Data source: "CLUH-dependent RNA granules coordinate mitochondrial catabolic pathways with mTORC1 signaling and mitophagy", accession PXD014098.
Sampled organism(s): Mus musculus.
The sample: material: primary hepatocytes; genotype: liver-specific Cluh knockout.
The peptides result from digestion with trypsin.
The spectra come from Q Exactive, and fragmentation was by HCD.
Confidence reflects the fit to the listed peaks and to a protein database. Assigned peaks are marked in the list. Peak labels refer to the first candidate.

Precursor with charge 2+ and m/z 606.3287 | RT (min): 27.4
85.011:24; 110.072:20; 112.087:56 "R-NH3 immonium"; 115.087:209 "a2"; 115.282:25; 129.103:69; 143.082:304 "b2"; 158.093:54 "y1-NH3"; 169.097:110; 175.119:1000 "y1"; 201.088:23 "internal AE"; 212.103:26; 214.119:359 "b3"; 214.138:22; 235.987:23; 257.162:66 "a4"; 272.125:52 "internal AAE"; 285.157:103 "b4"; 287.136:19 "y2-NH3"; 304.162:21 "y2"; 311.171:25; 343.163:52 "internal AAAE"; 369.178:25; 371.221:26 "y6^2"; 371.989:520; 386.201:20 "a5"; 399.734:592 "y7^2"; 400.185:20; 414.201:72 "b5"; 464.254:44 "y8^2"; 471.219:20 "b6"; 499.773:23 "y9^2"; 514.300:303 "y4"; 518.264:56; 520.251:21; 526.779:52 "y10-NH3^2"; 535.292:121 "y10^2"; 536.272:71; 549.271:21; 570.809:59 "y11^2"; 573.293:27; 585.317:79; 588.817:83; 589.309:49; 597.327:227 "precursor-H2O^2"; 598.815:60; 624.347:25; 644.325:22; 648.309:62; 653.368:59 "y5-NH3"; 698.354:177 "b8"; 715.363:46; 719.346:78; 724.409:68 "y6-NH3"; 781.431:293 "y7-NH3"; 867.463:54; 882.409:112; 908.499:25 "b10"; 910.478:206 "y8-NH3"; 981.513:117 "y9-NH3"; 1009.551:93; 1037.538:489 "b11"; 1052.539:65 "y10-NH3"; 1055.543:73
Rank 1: AAAAEGARPLER [99%]
Mods: none
Calculated monoisotopic mass: 1210.6418 Da
Precursor error: +0.8 ppm
Intensity explained: 73%
Cleavages seen: 9 of 11
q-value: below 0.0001
From protein: Mannosyl-oligosaccharide glucosidase (Mogs, Q80UM7)
Organism: Mus musculus
Observed mass: 1210.643 Da